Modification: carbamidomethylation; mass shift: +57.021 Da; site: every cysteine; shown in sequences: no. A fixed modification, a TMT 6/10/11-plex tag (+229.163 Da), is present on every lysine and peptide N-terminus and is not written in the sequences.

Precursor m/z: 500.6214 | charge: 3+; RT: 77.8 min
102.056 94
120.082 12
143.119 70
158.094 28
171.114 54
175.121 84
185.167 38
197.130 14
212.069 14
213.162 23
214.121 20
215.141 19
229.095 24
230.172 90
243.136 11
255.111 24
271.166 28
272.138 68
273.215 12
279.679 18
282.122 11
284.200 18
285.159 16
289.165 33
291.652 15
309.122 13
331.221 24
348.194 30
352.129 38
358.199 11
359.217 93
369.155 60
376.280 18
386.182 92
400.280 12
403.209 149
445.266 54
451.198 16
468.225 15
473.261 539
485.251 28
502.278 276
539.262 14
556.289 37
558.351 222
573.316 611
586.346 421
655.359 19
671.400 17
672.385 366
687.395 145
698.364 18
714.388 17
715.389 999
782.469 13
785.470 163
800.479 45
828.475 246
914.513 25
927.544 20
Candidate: ENIEIVAVNNR 99%
Elemental formula: C61[13C]4H111N18[15N]O21
Calculated mass: 1498.8306 Da
Error: +7.8 ppm
Explained intensity: 93%
Neutral mass: 1498.842 Da
Peak assignments:
y1+ 175.121
y2+ 289.165
y3+ 403.209
y4+ 502.278
y5+ 573.316
y6+ 672.385
y7+ 785.470
y8+ 914.513
b1+ 359.217
b2+ 473.261
b3+ 586.346
b4+ 715.389
b5+ 828.475
b6+ 927.544
y1-NH3+ 158.094
y2-NH3+ 272.138
y3-NH3+ 386.182
y4-NH3+ 485.251
y5-NH3+ 556.289
y6-NH3+ 655.359
b4-NH3+ 698.364
a1+ 331.221
a2+ 445.266
a3+ 558.351
a4+ 687.395
a5+ 800.479
internal VA-CO 143.119
internal VA 171.114
internal IV-CO 185.167
internal IV 213.162
internal VN 214.121
internal IE-CO 215.141
internal NN 229.095
internal IE 243.136
internal IVA 284.200
internal AVN 285.159
immonium E 102.056
whole tag 230.172

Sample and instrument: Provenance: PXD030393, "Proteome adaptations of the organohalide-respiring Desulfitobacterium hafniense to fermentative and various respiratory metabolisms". Material from Desulfitobacterium hafniense DCB-2 was analysed. Experimental condition: strain: DCB-2; material: cells; extract: OFF-Gel peptide fraction; fraction: 02. Enzyme: trypsin. MS instrument: Orbitrap Fusion Lumos | fragmentation: HCD.